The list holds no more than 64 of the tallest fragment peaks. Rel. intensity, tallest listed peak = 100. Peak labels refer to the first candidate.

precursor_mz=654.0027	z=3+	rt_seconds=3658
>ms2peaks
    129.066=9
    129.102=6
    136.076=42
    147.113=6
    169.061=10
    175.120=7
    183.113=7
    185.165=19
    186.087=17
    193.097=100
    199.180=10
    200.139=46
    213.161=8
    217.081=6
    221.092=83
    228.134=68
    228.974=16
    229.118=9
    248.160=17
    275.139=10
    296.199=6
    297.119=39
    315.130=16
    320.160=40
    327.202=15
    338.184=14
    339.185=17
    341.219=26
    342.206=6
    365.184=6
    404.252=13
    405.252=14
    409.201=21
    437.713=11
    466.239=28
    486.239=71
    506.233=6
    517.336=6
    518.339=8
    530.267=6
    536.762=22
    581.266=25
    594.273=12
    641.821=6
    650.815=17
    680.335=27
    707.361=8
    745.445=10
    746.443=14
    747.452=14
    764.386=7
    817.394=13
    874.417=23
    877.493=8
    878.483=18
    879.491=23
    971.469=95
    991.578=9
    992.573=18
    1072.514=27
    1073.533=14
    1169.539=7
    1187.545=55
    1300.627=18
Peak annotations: y(1) at 175.120; y(4) at 466.239; y(5) at 581.266; y(6) at 680.335; y(7) at 817.394; y(7)^2 at 409.201; y(8) at 874.417; y(8)^2 at 437.713; y(9) at 971.469; y(9)^2 at 486.239; y(10) at 1072.514; y(10)^2 at 536.762; y(11) at 1187.545; y(11)^2 at 594.273; y(12) at 1300.627; y(12)^2 at 650.815; y(13)^2 at 707.361; y(14)^2 at 764.386; b(2) at 221.092; b(3) at 320.160; y(11)-H2O at 1169.539; b(5)-NH3 at 530.267; a(2) at 193.097; int. VI-CO at 185.165; int. IN-CO at 200.139; int. VI at 213.161; int. DT at 217.081; int. IN at 228.134; int. ID at 229.118; int. VIN at 327.202; int. INL at 341.219; int. PGHVD at 506.233; Y immonium at 136.076
Top hit: GYVINLIDTPGHVDFSGR
ID confidence: 99%
Not ruled out: none close
Elemental formula: C88H134N24O27
Theoretical neutral mass: 1958.9850 Da
Error: +0.6 ppm
Share of listed intensity explained: 71%

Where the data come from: Conditions of this sample: organism: Metallosphaera javensis; material: whole cells; treatment: none (host monoculture). Proteolysis was carried out with trypsin. These are HCD spectra acquired on Orbitrap Exploris 480.